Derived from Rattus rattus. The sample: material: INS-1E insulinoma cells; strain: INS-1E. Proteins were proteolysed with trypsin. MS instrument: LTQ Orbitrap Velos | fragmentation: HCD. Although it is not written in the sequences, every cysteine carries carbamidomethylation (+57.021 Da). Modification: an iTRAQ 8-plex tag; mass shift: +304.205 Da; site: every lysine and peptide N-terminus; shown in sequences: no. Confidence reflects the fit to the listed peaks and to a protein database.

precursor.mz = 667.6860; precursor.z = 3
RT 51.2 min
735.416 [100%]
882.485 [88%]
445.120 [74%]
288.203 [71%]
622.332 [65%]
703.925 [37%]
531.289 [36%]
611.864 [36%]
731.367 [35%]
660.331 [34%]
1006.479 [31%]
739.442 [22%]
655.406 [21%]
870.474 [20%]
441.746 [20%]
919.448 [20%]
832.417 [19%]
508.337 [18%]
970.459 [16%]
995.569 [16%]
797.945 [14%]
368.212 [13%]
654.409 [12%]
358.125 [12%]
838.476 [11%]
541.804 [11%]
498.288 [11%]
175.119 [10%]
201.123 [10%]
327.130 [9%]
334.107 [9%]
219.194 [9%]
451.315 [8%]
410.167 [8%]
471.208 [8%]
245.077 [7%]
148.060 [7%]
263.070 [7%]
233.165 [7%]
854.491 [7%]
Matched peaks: {"y1": 175.119, "y2": 288.203, "y5": 531.289, "y6": 660.331, "y7": 731.367, "y8": 832.417, "y9": 919.448, "y10": 1006.479, "b3": 622.332, "b4": 735.416, "b5": 882.485, "b6": 995.569, "a5": 854.491, "int. LS": 201.123}
Proposed sequence: TSEIFLSSTAEGADLR [99%]
Elemental formula: C79[13C]7H141N22[15N]O31
Mass error: -0.4 ppm